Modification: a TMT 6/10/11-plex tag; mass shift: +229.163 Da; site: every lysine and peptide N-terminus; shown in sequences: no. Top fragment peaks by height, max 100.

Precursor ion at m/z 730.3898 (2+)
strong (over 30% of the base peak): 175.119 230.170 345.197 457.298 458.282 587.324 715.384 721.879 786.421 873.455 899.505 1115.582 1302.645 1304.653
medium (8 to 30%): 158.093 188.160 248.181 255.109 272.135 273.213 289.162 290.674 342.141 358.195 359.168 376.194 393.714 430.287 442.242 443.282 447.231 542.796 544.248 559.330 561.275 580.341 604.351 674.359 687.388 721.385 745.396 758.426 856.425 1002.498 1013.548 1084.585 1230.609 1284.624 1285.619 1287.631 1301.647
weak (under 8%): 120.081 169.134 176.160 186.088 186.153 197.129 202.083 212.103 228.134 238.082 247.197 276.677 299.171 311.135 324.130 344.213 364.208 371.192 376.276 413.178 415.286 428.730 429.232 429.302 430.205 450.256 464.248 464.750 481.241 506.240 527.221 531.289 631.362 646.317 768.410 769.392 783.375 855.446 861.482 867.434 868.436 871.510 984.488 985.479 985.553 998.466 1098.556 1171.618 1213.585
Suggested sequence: DLEQALNASNR
Reliability: near certain
Chemical formula: C57[13C]4H103N18[15N]O22
Calculated monoisotopic mass: 1458.7630 Da
Bonds covered: 10 of 10
Protein's organism: Drosophila melanogaster
Neutral mass: 1458.765 Da
Order not fixed by the main ion series: none
Ion assignments: 158.09 (y1-NH3), 175.12 (y1), 186.09 (int(NA)), 202.08 (int(SN)), 228.13 (int(LN)), 230.17 (intact tag), 272.14 (y2-NH3), 289.16 (y2), 299.17 (int(ALN)), 345.20 (b1), 359.17 (y3-NH3), 371.19 (int(LEQ)), 376.19 (y3), 430.21 (y4-NH3), 430.29 (a2), 447.23 (y4), 458.28 (b2), 544.25 (y5-NH3), 559.33 (a3), 561.28 (y5), 587.32 (b3), 674.36 (y6), 687.39 (a4), 715.38 (b4), 721.39 (precursor-H2O^2), 721.88 (precursor-NH3^2), 745.40 (y7), 758.43 (a5), 768.41 (b5-H2O), 769.39 (b5-NH3), 786.42 (b5), 855.45 (y8-H2O), 856.43 (y8-NH3), 871.51 (a6), 873.46 (y8), 899.51 (b6), 984.49 (y9-H2O), 985.48 (y9-NH3), 985.55 (a7), 1002.50 (y9), 1013.55 (b7), 1084.59 (b8), 1098.56 (y10-NH3), 1115.58 (y10), 1171.62 (b9)

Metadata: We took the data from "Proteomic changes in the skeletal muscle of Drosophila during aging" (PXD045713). The sample under study is from Drosophila melanogaster. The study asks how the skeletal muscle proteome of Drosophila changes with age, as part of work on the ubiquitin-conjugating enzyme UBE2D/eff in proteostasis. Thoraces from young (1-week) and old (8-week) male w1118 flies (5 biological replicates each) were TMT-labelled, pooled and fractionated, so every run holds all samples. Recorded for this sample: run type: fraction series; strain: w1118; material: thorax (skeletal muscle), male; mixed conditions: age 1 week and 8 weeks; fraction: 14. The peptides result from digestion with trypsin. How were the spectra acquired? On Orbitrap Fusion, using HCD.